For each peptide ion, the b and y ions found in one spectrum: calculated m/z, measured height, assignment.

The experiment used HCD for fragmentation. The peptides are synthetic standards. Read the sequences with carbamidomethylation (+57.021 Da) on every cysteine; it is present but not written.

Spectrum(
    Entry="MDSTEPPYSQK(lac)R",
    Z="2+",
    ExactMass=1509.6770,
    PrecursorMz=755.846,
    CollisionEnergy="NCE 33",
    x=[175.119,247.075,334.107,375.235,425.725,435.154,474.251,503.294,564.197,590.326,753.389,850.442,947.495,1076.537,1177.585,1264.617,1379.644],
    intensity=[4.1,12.1,3.9,2.0,11.7,0.6,51.6,2.8,1.8,7.8,4.7,22.3,100.0,6.3,3.4,3.4,1.1],
    label=["y1","b2","b3","y2","y6++","b4","y7++","y3","b5","y4","y5","y6","y7","y8","y9","y10","y11"]
)

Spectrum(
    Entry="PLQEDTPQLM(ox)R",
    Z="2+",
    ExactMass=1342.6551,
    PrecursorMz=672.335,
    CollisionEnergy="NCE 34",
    x=[175.119,211.144,322.154,330.679,339.203,435.238,468.245,563.297,583.272,623.808,660.350,761.397,876.424,1005.467,1133.526,1246.610],
    intensity=[79.3,89.9,10.1,25.6,73.5,16.2,19.4,7.2,22.9,7.2,100.0,61.2,59.4,82.8,90.7,22.8],
    label=["y1","b2","y2","y5++","b3","y3","b4","y4","b5","y10++","y5","y6","y7","y8","y9","y10"]
)

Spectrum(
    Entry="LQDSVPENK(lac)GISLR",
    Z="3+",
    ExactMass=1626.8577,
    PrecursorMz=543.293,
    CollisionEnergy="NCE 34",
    x=[175.119,242.150,288.203,357.177,375.235,444.209,488.319,543.301,988.542],
    intensity=[100.0,56.5,18.9,11.0,59.4,8.7,73.7,12.6,10.6],
    label=["y1","b2","y2","b3","y3","b4","y4","y9++","y8"]
)

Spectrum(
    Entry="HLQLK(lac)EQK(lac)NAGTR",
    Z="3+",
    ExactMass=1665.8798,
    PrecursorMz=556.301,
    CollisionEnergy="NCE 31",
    x=[175.119,190.108,202.616,251.150,259.638,276.167,333.188,346.708,359.696,379.209,404.225,411.229,423.725,475.259,492.293,518.268,575.317,588.304,632.338,644.846,667.857,692.409,708.876,718.384,821.452,846.443,949.510,975.485,1149.626,1175.601],
    intensity=[21.5,1.2,0.6,38.1,1.0,7.6,46.8,15.7,5.3,25.7,43.8,4.2,4.0,4.4,40.0,100.0,9.2,1.4,1.3,0.2,3.9,36.9,0.3,54.4,22.7,26.8,24.1,21.0,1.6,0.7],
    label=["y1","b3++","y4++","b2","y5++","y2","y3","b5++","y6++","b3","y4","b6++","y7++","b7++","b4","y5","b8++","y9++","b9++","y10++","b10++","b5","y11++","y6","b6","y7","b7","y8","b8","y9"]
)

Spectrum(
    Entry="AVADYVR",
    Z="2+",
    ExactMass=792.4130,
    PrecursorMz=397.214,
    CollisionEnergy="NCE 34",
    x=[171.113,175.119,242.150,274.187,437.251,552.278,623.315,722.383],
    intensity=[27.7,37.1,0.9,5.3,63.5,23.8,100.0,4.3],
    label=["b2","y1","b3","y2","y3","y4","y5","y6"]
)

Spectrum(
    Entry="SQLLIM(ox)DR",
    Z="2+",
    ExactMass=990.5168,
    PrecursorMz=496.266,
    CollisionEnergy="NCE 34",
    x=[175.119,216.098,329.182,437.181,550.265,663.349,776.433],
    intensity=[52.4,100.0,25.6,19.4,41.7,48.4,60.4],
    label=["y1","b2","b3","y3","y4","y5","y6"]
)

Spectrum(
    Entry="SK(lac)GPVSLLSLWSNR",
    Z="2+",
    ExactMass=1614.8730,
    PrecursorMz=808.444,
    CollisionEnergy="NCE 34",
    x=[175.119,288.155,289.162,345.177,376.194,541.298,562.273,636.359,675.357,762.389,875.473,988.557,1075.589,1174.658,1271.711,1328.732],
    intensity=[18.7,29.8,5.8,24.2,19.3,5.6,24.9,4.1,12.1,60.7,53.1,28.0,74.9,8.4,34.4,100.0],
    label=["y1","b2","y2","b3","y3","b5","y4","y11++","y5","y6","y7","y8","y9","y10","y11","y12"]
)

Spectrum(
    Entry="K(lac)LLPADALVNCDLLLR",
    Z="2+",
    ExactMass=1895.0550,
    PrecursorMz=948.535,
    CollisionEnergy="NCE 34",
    x=[175.119,288.203,314.207,401.287,427.292,514.371,629.398],
    intensity=[49.1,11.3,100.0,6.1,99.3,31.2,4.5],
    label=["y1","y2","b2","y3","b3","y4","y5"]
)

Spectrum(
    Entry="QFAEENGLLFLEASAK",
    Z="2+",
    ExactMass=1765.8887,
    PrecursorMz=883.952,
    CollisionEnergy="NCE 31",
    x=[147.113,218.150,276.134,305.182,347.171,376.219,476.214,505.262,605.257,618.346,646.348,710.870,719.299,746.388,765.414,776.321,878.498,889.405,991.582,1048.604,1162.647,1291.689,1420.732,1491.769],
    intensity=[100.0,40.2,50.8,64.9,52.4,72.2,30.2,41.8,9.0,58.3,9.7,2.0,5.0,1.6,69.5,44.5,70.8,10.8,17.2,42.3,53.5,20.1,13.1,25.1],
    label=["y1","y2","b2","y3","b3","y4","b4","y5","b5","y6","y12++","y13++","b6","y14++","y7","b7","y8","b8","y9","y10","y11","y12","y13","y14"]
)

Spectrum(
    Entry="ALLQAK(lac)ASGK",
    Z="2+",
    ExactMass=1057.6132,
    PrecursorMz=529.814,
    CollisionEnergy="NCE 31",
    x=[147.113,185.128,204.134,291.166,298.213,349.216,362.203,381.211,426.271,428.250,437.753,497.308,562.320,633.357,697.424,761.415,768.461,874.499,987.583],
    intensity=[19.2,100.0,8.2,20.8,14.4,0.5,23.9,13.8,1.0,1.1,27.3,2.7,20.1,87.8,0.7,64.8,0.3,54.9,1.5],
    label=["y1","b2","y2","y3","b3","b6++","y4","y7++","b4","b8++","y8++","b5","y5","y6","b6","y7","b7","y8","y9"]
)

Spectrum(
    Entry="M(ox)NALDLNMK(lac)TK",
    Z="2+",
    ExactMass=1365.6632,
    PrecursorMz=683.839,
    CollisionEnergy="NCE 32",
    x=[147.113,248.160,262.086,333.123,446.207,448.277,560.262,561.234,579.317,610.321,674.318,693.360,806.444,919.401,921.471,1034.555,1105.592],
    intensity=[44.4,3.4,96.2,100.0,17.2,35.0,8.9,12.4,7.5,1.4,6.9,33.5,54.8,7.3,68.1,41.9,26.0],
    label=["y1","y2","b2","b3","b4","y3","b9++","b5","y4","y10++","b6","y5","y6","b8","y7","y8","y9"]
)

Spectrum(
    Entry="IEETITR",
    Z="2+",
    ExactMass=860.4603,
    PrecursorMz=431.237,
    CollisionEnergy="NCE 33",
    x=[175.119,243.134,276.167,372.177,389.251,490.298,619.341,748.384],
    intensity=[36.4,26.8,13.4,0.8,11.2,36.0,100.0,62.6],
    label=["y1","b2","y2","b3","y3","y4","y5","y6"]
)